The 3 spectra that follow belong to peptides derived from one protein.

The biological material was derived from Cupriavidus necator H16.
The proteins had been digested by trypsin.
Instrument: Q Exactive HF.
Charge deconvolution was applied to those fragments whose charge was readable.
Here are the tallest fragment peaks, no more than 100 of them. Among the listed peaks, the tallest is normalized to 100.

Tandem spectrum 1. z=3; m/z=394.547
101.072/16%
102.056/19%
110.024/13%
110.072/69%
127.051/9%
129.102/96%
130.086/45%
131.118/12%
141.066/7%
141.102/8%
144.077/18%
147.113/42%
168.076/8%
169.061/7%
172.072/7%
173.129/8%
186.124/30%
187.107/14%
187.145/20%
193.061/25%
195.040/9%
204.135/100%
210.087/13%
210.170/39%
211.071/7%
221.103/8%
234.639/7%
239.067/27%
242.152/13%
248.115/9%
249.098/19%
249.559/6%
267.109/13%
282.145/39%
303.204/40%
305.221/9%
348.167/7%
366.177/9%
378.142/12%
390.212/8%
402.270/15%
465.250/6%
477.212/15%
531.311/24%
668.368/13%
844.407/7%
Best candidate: NGTLQHEVVGK
Match probability: 0.99
Identified fragments: Q immonium 101.072 | E immonium 102.056 | H immonium 110.072 | y1-18 129.102 | y1-17 130.086 | a2 144.077 | y1 147.113 | b2 172.072 | y2-18 186.124 | y2-17 187.107 | y2 204.135 | internal HE-18 249.098 | internal HE 267.109 | y3 303.204 | internal HEV-18 348.167 | internal HEV 366.177 | y7-17(2+) 390.212 | y4 402.270 | y5 531.311 | y6 668.368

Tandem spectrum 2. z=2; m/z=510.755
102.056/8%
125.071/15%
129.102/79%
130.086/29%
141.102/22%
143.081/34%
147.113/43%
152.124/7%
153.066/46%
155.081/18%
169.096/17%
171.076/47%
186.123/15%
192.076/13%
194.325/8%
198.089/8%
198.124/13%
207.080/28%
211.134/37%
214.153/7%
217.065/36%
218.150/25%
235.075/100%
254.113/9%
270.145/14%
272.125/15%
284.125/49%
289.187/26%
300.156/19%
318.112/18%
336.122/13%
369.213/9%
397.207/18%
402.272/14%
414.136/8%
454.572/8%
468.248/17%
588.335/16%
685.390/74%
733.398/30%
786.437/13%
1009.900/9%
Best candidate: M[Oxidation]STPGEIAAK
Match probability: 0.99
Identified fragments: E immonium 102.056 | y1-18 129.102 | y1-17 130.086 | internal AA 143.081 | y1 147.113 | internal PG 155.081 | b2-64 171.076 | a2 207.080 | b2-18 217.065 | y2 218.150 | b2 235.075 | b3-64 272.125 | internal PGE 284.125 | y3 289.187 | internal GEI 300.156 | b3-18 318.112 | b3 336.122 | internal PGEI 397.207 | y4 402.272 | internal PGEIA 468.248 | y6 588.335 | y7 685.390 | y8 786.437

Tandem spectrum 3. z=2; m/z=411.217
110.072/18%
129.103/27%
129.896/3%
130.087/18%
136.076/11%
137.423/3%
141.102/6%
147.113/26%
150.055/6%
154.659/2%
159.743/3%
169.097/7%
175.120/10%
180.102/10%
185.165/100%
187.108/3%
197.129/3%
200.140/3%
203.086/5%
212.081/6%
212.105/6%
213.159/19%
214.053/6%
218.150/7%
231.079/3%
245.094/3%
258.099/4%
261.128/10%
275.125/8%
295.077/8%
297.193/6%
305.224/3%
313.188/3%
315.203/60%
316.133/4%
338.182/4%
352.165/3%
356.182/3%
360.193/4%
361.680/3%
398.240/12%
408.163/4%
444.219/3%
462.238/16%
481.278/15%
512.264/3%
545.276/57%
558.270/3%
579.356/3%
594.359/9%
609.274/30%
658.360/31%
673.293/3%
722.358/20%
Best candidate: VLM[Oxidation]M[Oxidation]PAK
Match probability: 0.99
Identified fragments: y1-18 129.103 | y1-17 130.087 | internal PA-28 141.102 | y1 147.113 | internal PA 169.097 | a2 185.165 | y2-18 200.140 | b2 213.159 | y2 218.150 | internal M[Oxidation]P 245.094 | internal LM[Oxidation] 261.128 | internal M[Oxidation]M[Oxidation] 295.077 | y3-18 297.193 | y3 315.203 | internal M[Oxidation]PA 316.133 | b3 360.193 | y6(2+) 361.680 | y4-64 398.240 | internal LM[Oxidation]M[Oxidation] 408.163 | y4 462.238 | y5-64 545.276 | y5 609.274 | y6-64 658.360 | y6 722.358

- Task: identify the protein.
  Small ribosomal subunit protein uS5 (rpsE, Q0K636).

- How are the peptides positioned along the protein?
  NGTLQHEVVGK (84-94), VLMMPAK (100-106), MSTPGEIAAK (153-162).

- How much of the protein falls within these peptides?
  28 of 172 residues (16%).